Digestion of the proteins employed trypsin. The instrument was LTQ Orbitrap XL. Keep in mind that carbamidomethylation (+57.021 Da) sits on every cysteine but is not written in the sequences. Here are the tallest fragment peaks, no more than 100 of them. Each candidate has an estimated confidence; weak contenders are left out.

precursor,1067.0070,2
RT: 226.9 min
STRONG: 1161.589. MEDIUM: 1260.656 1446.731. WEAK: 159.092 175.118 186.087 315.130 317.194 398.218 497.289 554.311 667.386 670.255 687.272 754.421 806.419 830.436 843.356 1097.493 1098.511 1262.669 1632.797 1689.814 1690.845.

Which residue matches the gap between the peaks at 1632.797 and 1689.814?
Subtraction gives 57.017, which matches the residue mass of glycine (G) (57.021).

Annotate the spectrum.
175.118 -> y1, 317.194 -> y3, 830.436 -> y8, 1161.589 -> y11, 1260.656 -> y12, 1446.731 -> y13, 1632.797 -> y14, 1689.814 -> y15, 186.087 -> b2, 315.130 -> b3, 687.272 -> b6, 670.255 -> b6-NH3, 159.092 -> Imm-W

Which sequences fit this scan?
NAEEGWWVPAYVIEGDAAR (confidence 99%)